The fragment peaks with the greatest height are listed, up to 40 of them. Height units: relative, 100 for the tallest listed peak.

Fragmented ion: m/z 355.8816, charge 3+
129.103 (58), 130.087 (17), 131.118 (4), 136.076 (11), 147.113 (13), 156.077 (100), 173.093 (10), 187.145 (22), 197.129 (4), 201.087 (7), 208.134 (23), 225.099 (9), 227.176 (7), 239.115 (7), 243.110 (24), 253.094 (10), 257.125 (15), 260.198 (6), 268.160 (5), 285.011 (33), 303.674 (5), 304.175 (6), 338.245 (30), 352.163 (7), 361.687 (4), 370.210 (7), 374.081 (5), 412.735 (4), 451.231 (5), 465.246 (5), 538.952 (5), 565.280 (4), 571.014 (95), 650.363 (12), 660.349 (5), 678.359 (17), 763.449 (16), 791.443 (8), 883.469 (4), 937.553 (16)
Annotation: y2 (260.20); y7^2 (412.74); y8 (937.55); b6 (678.36); immonium Y (136.08)
Proposed peptides:
* KLDAYSKKL: likely
Measured neutral mass: 1064.623 Da

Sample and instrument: This one is from Homo sapiens. Sample conditions: material: lung tumor tissue; clinical group: non-small cell lung carcinoma; extract: MHC class I immunoprecipitation (W6/32), eluted peptides. Keep in mind that nobody digested this sample with a protease before measuring it. The peptides were measured on orbitrap.